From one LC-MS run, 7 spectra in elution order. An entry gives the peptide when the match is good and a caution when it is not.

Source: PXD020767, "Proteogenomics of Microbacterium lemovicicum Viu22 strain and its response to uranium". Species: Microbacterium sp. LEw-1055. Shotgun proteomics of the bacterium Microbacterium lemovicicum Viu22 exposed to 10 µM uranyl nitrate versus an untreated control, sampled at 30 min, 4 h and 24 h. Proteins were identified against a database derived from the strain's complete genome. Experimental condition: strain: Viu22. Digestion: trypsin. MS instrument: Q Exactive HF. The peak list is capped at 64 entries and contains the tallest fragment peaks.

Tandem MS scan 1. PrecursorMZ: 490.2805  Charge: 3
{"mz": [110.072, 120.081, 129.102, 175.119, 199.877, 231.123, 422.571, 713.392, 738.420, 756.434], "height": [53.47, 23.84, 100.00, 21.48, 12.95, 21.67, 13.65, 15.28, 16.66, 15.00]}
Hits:
1. KAGVTGAQPSVQAVR, probability 0.60
Matched peaks: 175.119 (y1) | 756.434 (y7) | 713.392 (b8) | 738.420 (y7-H2O) | 120.081 (b3-H2O++)

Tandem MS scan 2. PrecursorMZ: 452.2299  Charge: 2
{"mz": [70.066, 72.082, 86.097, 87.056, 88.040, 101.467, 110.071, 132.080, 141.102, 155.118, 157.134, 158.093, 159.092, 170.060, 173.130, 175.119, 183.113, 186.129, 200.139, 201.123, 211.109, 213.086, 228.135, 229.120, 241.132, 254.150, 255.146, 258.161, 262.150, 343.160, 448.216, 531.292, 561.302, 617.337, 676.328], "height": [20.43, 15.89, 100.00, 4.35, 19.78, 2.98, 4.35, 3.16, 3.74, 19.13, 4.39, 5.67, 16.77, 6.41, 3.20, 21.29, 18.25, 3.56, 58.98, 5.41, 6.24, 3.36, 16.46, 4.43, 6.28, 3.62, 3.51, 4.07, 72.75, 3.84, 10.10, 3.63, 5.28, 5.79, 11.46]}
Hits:
1. NLDIADSR, probability 0.99
Matched peaks: 175.119 (y1) | 262.150 (y2) | 448.216 (y4) | 561.302 (y5) | 676.328 (y6) | 228.135 (b2) | 343.160 (b3) | 158.093 (y1-NH3) | 211.109 (b2-NH3) | 87.056 (a1) | 200.139 (a2) | 201.123 (int(LD-CO)) | 229.120 (int(LD)) | 86.097 (imm(L/I)) | 88.040 (imm(D))

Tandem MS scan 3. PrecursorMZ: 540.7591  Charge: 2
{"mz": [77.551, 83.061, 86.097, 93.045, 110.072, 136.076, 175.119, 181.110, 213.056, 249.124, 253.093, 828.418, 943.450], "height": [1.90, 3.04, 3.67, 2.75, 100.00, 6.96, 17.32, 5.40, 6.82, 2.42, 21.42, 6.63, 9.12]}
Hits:
1. HDTFLYER, probability 0.90
Matched peaks: 175.119 (y1) | 828.418 (y6) | 943.450 (y7) | 253.093 (b2) | 249.124 (int(TF)) | 86.097 (imm(L/I)) | 110.072 (imm(H)) | 136.076 (imm(Y))

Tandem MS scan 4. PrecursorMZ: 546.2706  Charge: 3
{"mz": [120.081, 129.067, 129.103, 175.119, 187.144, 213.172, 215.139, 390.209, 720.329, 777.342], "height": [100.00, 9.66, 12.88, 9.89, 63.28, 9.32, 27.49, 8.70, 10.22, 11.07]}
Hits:
1. TIVEAGAAFGSNESQR, probability 0.90
Matched peaks: 175.119 (y1) | 390.209 (y3) | 720.329 (y6) | 777.342 (y7) | 215.139 (b2) | 187.144 (a2) | 129.067 (int(AG)) | 120.081 (imm(F))

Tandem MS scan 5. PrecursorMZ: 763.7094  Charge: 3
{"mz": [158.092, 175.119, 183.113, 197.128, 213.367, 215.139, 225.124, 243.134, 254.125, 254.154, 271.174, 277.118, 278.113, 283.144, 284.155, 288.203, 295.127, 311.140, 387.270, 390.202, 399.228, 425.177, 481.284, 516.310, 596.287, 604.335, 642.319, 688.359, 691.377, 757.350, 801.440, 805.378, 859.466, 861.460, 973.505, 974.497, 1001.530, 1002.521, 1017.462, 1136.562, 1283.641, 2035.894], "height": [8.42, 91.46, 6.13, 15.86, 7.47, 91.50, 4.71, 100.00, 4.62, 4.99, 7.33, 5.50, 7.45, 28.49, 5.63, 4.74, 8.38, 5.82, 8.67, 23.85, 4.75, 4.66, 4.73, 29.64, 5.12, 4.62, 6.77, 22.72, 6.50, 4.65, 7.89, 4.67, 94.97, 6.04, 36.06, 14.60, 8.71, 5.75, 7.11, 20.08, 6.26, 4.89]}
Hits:
1. ELENRYPDRDAEIGDEVLR, probability 0.99
Matched peaks: 175.119 (y1) | 288.203 (y2) | 387.270 (y3) | 516.310 (y4) | 688.359 (y6) | 801.440 (y7) | 1001.530 (y9) | 243.134 (b2) | 642.319 (b5) | 805.378 (b6) | 1017.462 (b8) | 158.092 (y1-NH3) | 271.174 (y2-NH3) | 225.124 (b2-H2O) | 215.139 (a2)

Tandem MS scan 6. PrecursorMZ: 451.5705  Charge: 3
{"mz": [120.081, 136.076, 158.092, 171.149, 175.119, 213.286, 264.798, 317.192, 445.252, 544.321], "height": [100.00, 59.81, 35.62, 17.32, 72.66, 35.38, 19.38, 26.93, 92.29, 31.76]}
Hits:
1. FGFTADAVVQAAR, probability 0.90
Matched peaks: 175.119 (y1) | 317.192 (y3) | 445.252 (y4) | 544.321 (y5) | 158.092 (y1-NH3) | 120.081 (imm(F))

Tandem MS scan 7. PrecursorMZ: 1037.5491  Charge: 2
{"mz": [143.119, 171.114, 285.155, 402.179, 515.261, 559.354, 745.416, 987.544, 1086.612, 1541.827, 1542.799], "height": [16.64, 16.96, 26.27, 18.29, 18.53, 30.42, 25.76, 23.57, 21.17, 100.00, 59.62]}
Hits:
1. GLSFGAPTGAEVELADLIASR, probability 0.90
Matched peaks: 559.354 (y5) | 745.416 (y7) | 987.544 (y9) | 1086.612 (y10) | 1541.827 (y15) | 171.114 (b2) | 515.261 (b6-H2O) | 143.119 (a2)